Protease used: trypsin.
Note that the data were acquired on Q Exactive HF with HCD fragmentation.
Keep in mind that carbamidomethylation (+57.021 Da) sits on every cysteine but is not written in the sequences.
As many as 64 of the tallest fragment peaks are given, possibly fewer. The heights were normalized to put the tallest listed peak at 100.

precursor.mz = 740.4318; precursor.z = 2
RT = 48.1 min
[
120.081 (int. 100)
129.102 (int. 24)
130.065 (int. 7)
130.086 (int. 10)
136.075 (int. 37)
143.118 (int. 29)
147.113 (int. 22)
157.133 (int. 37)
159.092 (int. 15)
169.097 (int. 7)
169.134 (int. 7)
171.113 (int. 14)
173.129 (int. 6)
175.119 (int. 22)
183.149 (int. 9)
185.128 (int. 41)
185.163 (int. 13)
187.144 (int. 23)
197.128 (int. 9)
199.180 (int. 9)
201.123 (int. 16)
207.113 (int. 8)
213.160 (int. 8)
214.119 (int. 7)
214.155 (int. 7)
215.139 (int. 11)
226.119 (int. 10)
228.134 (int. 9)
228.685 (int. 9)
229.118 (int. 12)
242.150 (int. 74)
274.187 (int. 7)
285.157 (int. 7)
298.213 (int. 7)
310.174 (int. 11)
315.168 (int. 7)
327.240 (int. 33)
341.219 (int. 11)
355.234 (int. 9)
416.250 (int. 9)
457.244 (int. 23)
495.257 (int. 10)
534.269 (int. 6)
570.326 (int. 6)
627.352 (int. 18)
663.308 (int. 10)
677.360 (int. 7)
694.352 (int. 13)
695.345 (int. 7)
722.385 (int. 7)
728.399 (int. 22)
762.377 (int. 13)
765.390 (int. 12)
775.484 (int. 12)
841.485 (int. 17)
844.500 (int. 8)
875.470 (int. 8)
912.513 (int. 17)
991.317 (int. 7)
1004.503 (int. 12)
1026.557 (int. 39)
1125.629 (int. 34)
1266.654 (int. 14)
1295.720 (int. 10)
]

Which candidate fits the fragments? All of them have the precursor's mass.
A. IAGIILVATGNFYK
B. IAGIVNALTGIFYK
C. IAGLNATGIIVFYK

Best fit: B

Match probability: 99%
What each peak is: 120.081 -> Imm-F | 129.102 -> y(1)-H2O | 130.086 -> y(1)-NH3 | 136.075 -> Imm-Y | 143.118 -> int(GI-CO) | 147.113 -> y(1) | 157.133 -> a(2) | 171.113 -> int(GI) | 185.128 -> b(2) | 185.163 -> int(IV-CO) | 187.144 -> int(LT-CO) | 197.128 -> int(LT-H2O) | 213.160 -> int(IV) | 214.119 -> int(VN) | 214.155 -> a(3) | 215.139 -> int(LT) | 242.150 -> b(3) | 285.157 -> int(VNA) | 310.174 -> y(2) | 327.240 -> a(4) | 341.219 -> int(AGIV) | 355.234 -> b(4) | 457.244 -> y(3) | 570.326 -> y(4) | 627.352 -> y(5) | 728.399 -> y(6) | 841.485 -> y(7) | 912.513 -> y(8) | 1026.557 -> y(9) | 1125.629 -> y(10) | 1295.720 -> y(12)